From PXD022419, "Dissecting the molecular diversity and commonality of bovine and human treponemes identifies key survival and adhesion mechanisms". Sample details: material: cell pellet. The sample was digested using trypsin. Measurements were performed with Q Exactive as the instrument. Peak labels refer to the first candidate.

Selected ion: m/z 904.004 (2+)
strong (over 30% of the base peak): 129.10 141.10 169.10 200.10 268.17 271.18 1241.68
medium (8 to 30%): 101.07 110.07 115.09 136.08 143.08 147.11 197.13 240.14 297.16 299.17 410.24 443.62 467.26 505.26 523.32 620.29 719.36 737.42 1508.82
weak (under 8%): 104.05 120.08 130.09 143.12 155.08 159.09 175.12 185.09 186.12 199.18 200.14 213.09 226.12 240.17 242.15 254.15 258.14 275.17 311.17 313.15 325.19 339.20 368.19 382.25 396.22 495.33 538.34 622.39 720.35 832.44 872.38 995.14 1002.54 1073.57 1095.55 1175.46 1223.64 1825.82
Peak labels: 101.07 imm(Q), 115.09 a2, 129.10 y1-H2O, 130.09 y1-NH3, 143.08 b2, 147.11 y1, 200.10 b3, 240.14 PAA internal, 242.15 AGL internal, 254.15 GVP internal, 258.14 y2-NH3, 268.17 VPA internal, 271.18 a4, 275.17 y2, 297.16 PAAG internal, 299.17 b4, 325.19 AGVP internal, 339.20 AVPA internal, 396.22 b5, 410.24 PAAGL internal, 467.26 b6, 505.26 y4, 523.32 PAAGLL internal, 620.29 y5, 719.36 y6, 832.44 y7, 1002.54 y9, 1073.57 y10, 1241.68 y12, 1508.82 y15
Sequence: AAGVPAVPAAGLLVDTEQK (0.99)
Chemical formula: C80H135N21O26; Explained intensity: 63%; Backbone bonds with an ion: 14 of 18; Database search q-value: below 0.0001